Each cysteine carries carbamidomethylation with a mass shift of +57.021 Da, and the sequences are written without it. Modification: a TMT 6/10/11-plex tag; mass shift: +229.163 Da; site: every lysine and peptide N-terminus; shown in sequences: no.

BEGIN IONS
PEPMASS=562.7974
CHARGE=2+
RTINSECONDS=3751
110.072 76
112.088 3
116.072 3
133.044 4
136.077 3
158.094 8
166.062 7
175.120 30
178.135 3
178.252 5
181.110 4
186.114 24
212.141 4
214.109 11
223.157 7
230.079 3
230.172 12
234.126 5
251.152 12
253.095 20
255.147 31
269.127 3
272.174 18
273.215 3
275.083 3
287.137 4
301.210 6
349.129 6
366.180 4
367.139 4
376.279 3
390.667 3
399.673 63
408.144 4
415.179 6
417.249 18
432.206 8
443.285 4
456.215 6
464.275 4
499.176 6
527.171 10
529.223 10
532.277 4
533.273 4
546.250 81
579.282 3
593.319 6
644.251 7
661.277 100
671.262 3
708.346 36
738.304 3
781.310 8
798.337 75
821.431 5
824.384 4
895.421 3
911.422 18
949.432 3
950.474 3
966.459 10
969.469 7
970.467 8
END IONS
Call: AYEDLER - 98%
Modifications: only the fixed ones
Error: +8.0 ppm
Bond coverage: 6 of 6
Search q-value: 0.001
Protein match: Transcriptional regulator, GntR family (Dhaf_2275, B8FSU5)
Residues: 56-62
Ion assignments:
mz,ion
708.346,b4
175.120,y1
417.249,y3
230.172,cleaved tag
158.094,y1-NH3
593.319,b3
301.210,b1
821.431,b5
464.275,b2
532.277,y4
824.384,y6
287.137,y2-NH3
273.215,a1
112.088,Imm-R-NH3
136.077,Imm-Y
950.474,b6

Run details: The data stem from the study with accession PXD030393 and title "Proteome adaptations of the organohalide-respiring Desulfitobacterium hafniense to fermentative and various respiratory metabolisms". The sample is from Desulfitobacterium hafniense DCB-2. Conditions of this sample: strain: DCB-2; material: cells; extract: OFF-Gel peptide fraction; fraction: 01. Peptides were generated by digestion with trypsin. The fragmentation method was HCD, and the measurements were made on Orbitrap Fusion Lumos.